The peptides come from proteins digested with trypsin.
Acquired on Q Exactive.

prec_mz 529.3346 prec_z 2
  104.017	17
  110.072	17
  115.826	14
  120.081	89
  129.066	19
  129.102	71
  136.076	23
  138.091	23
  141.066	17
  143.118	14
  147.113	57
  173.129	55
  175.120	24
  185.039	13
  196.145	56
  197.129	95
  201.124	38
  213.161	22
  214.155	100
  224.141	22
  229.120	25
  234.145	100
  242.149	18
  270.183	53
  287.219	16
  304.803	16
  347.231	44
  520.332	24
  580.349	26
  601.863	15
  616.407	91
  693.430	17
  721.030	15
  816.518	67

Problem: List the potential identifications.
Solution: QLSLGVLLSK - firm, 99%

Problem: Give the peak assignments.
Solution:
147.113 y1
234.145 y2
347.231 y3
616.407 y6
816.518 y8
242.149 b2
129.102 y1-H2O
224.141 b2-H2O
580.349 b6-H2O
693.430 b7-H2O
214.155 a2
520.332 precursor-H2O 2+
173.129 int LS-CO
201.124 int LS
213.161 int VL
270.183 int LGV